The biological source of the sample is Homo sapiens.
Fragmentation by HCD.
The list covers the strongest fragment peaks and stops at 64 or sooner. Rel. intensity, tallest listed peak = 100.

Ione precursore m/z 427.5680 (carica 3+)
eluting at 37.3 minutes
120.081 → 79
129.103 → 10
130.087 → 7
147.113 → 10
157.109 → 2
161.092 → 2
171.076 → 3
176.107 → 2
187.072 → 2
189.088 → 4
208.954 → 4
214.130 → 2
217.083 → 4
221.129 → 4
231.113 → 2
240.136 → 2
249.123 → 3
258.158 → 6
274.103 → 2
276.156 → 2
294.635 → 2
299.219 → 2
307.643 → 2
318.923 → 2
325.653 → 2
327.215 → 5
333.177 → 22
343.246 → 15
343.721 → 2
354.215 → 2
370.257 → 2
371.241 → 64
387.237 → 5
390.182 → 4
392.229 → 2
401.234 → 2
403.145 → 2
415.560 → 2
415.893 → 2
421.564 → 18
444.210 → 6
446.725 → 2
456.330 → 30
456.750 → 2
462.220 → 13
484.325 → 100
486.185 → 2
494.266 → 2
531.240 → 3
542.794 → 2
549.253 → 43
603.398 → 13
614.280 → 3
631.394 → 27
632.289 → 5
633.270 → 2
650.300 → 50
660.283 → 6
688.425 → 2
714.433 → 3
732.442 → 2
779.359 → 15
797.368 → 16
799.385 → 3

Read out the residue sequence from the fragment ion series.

In neutral form, the 3+ precursor at m/z 427.5680 has a mass of 1279.682 Da.

y ions in order from the C-terminus, measured from water plus a proton (19.018):
y1 147.113: +128.095 = K
y2 276.156: +129.043 = E
y3 333.177: +57.021 = G
y4 462.220: +129.043 = E
y5 549.253: +87.033 = S
y6 650.300: +101.047 = T
y7 797.368: +147.068 = F
MH+ exceeds the last y ion by 483.32, corresponding to a stretch that the mass alone does not identify

b ions: N-terminus first, starting mass one proton (1.007):
b2 258.158: +257.151 = a mass that would fit E + K, or R + T
b3 371.241: +113.083 = L/I
b4 484.325: +113.084 = L/I
b5 631.394: +147.069 = F
b6 732.442: +101.048 = T

From these steps alone: {257.151}LLFTSEGEK. I and L are not distinguished.

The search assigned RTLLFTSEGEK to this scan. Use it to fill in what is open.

RT accounts for the 257.151 gap (calc. 257.149).
Peptide mass: 1279.677 Da (calculated).

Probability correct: 99%
Assigned peaks: 147.11 [y_1 +K] | 276.16 [y_2 +E] | 333.18 [y_3 +G] | 462.22 [y_4 +E] | 549.25 [y_5 +S] | 650.30 [y_6 +T] | 325.65 [y_6^2+] | 797.37 [y_7 +F] | 258.16 [b_2 +RT] | 371.24 [b_3 +L] | 484.33 [b_4 +L] | 631.39 [b_5 +F] | 732.44 [b_6 +T] | 129.10 [y_1-H2O] | 130.09 [y_1-NH3] | 444.21 [y_4-H2O] | 531.24 [y_5-H2O] | 632.29 [y_6-H2O] | 633.27 [y_6-NH3] | 779.36 [y_7-H2O] | 390.18 [y_7-H2O^2+] | 446.73 [y_8-H2O^2+] | 354.22 [b_3-NH3] | 714.43 [b_6-H2O] | 401.23 [b_7-H2O^2+] | 494.27 [b_9-H2O^2+] | 343.25 [a_3] | 456.33 [a_4] | 603.40 [a_5] | 421.56 [precursor-H2O^3+] | 161.09 [int TS-CO] | 171.08 [int TS-H2O] | 187.07 [int EG] | 189.09 [int TS] | 217.08 [int SE] | 221.13 [int FT-CO] | 231.11 [int FT-H2O] | 249.12 [int FT] | 274.10 [int SEG] | 403.15 [int SEGE] | 120.08 [immonium F]